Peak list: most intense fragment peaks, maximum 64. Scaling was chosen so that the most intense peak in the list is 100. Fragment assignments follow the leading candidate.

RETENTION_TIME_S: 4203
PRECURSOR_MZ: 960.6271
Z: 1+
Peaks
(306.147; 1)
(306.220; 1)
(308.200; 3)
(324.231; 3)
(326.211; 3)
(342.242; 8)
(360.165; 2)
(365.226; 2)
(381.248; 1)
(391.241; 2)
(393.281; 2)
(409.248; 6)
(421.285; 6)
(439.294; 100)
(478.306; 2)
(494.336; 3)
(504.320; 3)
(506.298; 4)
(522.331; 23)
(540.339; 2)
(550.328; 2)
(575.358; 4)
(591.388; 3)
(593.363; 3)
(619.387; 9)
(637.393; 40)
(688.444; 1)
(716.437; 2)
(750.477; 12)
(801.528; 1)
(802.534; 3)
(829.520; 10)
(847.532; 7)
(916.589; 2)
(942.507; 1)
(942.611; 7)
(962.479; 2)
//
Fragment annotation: 439.294 y4, 637.393 y6, 522.331 b5, 750.477 y7, 829.520 b8, 619.387 b6, 342.242 y3, 847.532 y8, 942.611 prec-H2O, 409.248 int PLPT, 421.285 b4, 506.298 int PLPTP, 308.200 int PLP, 324.231 b3, 504.320 b5-H2O, 494.336 a5, 591.388 a6, 716.437 b7, 393.281 a4, 540.339 y5, 801.528 a8, 688.444 a7
Call: IPLPTPPII - secure
Mass error: +14.9 ppm
Protein's organism: Homo sapiens
Observed mass: 959.620 Da
Stretches of unproven order: none

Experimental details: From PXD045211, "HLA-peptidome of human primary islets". Sample origin: Homo sapiens. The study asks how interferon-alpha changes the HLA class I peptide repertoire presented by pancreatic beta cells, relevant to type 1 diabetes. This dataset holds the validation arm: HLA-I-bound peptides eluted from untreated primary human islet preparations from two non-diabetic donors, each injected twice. The sample: material: pancreatic islets; clinical group: non-diabetic donor; treatment: none (untreated); extract: HLA class I-bound peptides (W6/32 immunoprecipitation). The peptides were analyzed without enzymatic digestion. Instrument: timsTOF SCP.